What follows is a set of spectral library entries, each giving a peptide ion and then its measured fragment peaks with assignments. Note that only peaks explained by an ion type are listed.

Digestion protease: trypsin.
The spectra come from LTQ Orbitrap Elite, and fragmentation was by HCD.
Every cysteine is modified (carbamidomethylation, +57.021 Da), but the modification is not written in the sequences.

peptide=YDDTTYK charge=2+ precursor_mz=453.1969
129.101 = 11 (y1-H2O)
130.085 = 6 (y1-NH3)
136.075 = 100 (immonium Y)
147.112 = 10 (y1)
251.101 = 11 (a2)
279.098 = 3 (b2)
310.176 = 12 (y2)
411.222 = 6 (y3)
433.157 = 4 (DDTT internal)
512.268 = 11 (y4)
627.297 = 27 (y5)
724.311 = 5 (y6-H2O)
742.323 = 52 (y6)
Est. probability: 0.99

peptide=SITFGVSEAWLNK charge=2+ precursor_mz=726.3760
120.080 = 16 (immonium F)
129.102 = 16 (y1-H2O)
130.086 = 4 (y1-NH3)
147.113 = 9 (y1)
159.091 = 7 (immonium W)
173.128 = 98 (a2)
187.144 = 4 (IT-CO internal)
201.123 = 44 (b2)
205.097 = 4 (FG internal)
215.138 = 5 (IT internal)
221.128 = 42 (TF-CO internal)
228.133 = 4 (LN internal)
244.128 = 5 (y2-NH3)
249.123 = 16 (TF internal)
261.155 = 21 (y2)
284.160 = 29 (b3-H2O)
302.171 = 28 (b3)
306.144 = 17 (TFG internal)
374.240 = 23 (y3)
405.213 = 5 (TFGV internal)
431.227 = 6 (b4-H2O)
474.196 = 4 (SEAW internal)
488.246 = 11 (b5-H2O)
560.317 = 26 (y4)
626.317 = 3 (y11(2+))
631.358 = 15 (y5)
760.396 = 15 (y6)
847.428 = 74 (y7)
874.432 = 3 (b9-H2O)
946.497 = 21 (y8)
986.487 = 5 (y9-NH3)
1003.518 = 100 (y9)
1150.586 = 44 (y10)
1251.634 = 45 (y11)
Est. probability: 0.99

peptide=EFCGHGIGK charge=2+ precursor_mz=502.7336
120.080 = 13 (immonium F)
129.102 = 32 (y1-H2O)
130.085 = 15 (y1-NH3)
133.042 = 19 (immonium C(cam))
147.111 = 24 (y1)
204.134 = 46 (y2)
249.123 = 56 (a2)
259.105 = 10 (b2-H2O)
277.116 = 8 (b2)
364.677 = 28 (y7(2+))
374.240 = 40 (y4)
419.136 = 8 (b3-H2O)
438.212 = 15 (y8(2+))
493.729 = 100 (precursor-H2O(2+))
511.296 = 15 (y5)
568.322 = 40 (y6)
613.222 = 14 (b5-H2O)
670.242 = 28 (b6-H2O)
688.243 = 8 (b6)
728.347 = 71 (y7)
783.324 = 20 (b7-H2O)
840.345 = 10 (b8-H2O)
Est. probability: 0.99

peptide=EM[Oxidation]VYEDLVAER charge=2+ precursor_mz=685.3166
136.075 = 17 (immonium Y)
175.118 = 15 (y1)
213.086 = 9 (b2-CH4SO)
259.074 = 57 (b2-H2O)
277.084 = 33 (b2)
358.141 = 33 (b3-H2O)
375.198 = 22 (y3)
376.152 = 12 (b3)
474.266 = 20 (y4)
521.207 = 9 (b4-H2O)
587.349 = 22 (y5)
702.376 = 39 (y6)
813.405 = 9 (y7-H2O)
831.419 = 70 (y7)
994.481 = 100 (y8)
1093.550 = 72 (y9)
Est. probability: 0.99

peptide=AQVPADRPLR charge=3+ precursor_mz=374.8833
141.101 = 5 (PA-CO internal)
169.096 = 3 (PA internal)
172.108 = 2 (a2)
175.119 = 14 (y1)
183.076 = 15 (b2-NH3)
200.102 = 28 (b2)
271.182 = 21 (y4(2+))
275.495 = 8 (y7(3+))
284.124 = 3 (PAD internal)
328.694 = 2 (y5(2+))
364.211 = 4 (y6(2+))
385.255 = 8 (y3)
404.225 = 22 (y7-NH3(2+))
412.739 = 100 (y7(2+))
440.222 = 3 (PADR internal)
462.273 = 48 (y8(2+))
517.789 = 19 (y9-NH3(2+))
524.329 = 4 (y4-NH3)
526.302 = 6 (y9(2+))
639.355 = 8 (y5-NH3)
650.357 = 3 (PADRPL internal)
710.393 = 12 (y6-NH3)
807.449 = 6 (y7-NH3)
824.472 = 3 (y7)
Est. probability: 0.99